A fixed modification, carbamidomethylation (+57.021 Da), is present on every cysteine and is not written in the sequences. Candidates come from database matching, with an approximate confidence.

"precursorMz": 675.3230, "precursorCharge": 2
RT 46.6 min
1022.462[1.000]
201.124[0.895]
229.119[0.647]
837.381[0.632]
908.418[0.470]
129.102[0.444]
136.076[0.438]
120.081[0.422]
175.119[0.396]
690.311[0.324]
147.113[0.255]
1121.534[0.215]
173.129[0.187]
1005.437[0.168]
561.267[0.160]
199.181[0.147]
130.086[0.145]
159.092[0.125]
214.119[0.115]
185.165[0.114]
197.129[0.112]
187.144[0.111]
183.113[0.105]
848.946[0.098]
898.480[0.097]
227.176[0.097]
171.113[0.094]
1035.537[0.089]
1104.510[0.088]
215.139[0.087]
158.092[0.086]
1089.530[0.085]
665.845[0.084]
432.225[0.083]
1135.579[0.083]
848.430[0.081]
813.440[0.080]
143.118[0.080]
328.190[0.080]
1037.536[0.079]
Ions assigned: 120.081 imm F; 158.092 y1-NH3; 175.119 y1; 201.124 a2; 214.119 int. VN; 229.119 b2; 328.190 b3; 432.225 y3; 561.267 y4; 690.311 y5; 837.381 y6; 908.418 y7; 1005.437 y8-NH3; 1022.462 y8; 1104.510 y9-NH3; 1121.534 y9
Rank 1: DLVNAFEEQER [99%]
Mods: none | Elemental formula: C57H88N16O22 | Mass error: +4.1 ppm | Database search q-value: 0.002 | Precursor neutral mass: 1348.631 Da

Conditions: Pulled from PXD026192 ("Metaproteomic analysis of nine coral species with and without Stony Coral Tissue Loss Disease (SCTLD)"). Proteins were digested with trypsin. Acquisition instrument: Orbitrap Fusion Lumos.